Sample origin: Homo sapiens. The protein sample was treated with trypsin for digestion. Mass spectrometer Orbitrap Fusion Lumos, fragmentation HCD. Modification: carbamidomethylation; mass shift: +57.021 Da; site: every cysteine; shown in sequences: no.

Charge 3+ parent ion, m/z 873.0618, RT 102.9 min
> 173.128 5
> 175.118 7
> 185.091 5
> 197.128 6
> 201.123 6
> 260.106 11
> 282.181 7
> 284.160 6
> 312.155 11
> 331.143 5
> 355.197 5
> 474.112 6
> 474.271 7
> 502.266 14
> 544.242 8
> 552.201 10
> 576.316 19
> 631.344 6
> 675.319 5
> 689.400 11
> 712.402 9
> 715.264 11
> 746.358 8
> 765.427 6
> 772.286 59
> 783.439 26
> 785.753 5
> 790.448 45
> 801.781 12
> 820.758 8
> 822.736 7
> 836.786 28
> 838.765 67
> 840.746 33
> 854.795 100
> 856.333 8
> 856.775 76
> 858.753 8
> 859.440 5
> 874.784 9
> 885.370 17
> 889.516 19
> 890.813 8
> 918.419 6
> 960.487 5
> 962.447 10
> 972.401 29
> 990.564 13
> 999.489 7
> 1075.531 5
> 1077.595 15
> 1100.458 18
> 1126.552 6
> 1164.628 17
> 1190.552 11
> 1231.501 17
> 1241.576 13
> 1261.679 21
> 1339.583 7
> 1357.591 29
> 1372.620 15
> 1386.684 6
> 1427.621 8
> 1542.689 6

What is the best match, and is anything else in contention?
LSEVFEQEIDPVMQSLGYCCGR
Reliability: near certain, 99%
Also possible: n/a

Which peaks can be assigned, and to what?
{"y1": 175.118, "y4": 552.201, "y5": 715.264, "y6": 772.286, "y7": 885.370, "y8": 972.401, "y9": 1100.458, "y10": 1231.501, "y12": 1427.621, "b2": 201.123, "b8": 962.447, "b9": 1075.531, "b10": 1190.552, "b12": 1386.684, "b3-H2O": 312.155, "a2": 173.128}

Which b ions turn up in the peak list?
b2, b8, b9, b10 and b12.